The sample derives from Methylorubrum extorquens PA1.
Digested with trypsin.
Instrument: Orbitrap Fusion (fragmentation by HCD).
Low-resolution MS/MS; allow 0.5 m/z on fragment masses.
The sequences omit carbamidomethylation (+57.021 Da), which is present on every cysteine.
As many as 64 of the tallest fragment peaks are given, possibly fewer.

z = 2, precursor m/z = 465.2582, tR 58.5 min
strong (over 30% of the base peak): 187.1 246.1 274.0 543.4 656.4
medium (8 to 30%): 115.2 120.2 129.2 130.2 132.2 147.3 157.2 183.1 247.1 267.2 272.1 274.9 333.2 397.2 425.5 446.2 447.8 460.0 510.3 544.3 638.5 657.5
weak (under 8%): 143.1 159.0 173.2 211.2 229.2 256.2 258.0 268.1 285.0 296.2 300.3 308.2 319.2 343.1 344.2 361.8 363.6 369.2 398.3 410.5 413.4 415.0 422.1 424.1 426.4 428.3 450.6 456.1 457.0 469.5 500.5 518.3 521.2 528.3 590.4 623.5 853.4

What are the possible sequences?
SWLPLGEK
Posterior probability: 99%

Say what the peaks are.
129.2 is y1-18, 130.2 is y1-17, 147.3 is y1, 159.0 is imm W, 246.1 is a2, 256.2 is b2-18, 272.1 is y5^2, 274.0 is b2, 333.2 is y3, 369.2 is b3-18, 428.3 is y4-18, 446.2 is y4, 543.4 is y5, 544.3 is y5 isotope, 638.5 is y6-18, 656.4 is y6, 657.5 is y6 isotope

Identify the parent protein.
Glucose-6-phosphate 1-dehydrogenase (zwf, B7KNZ6), residues 495 to 502.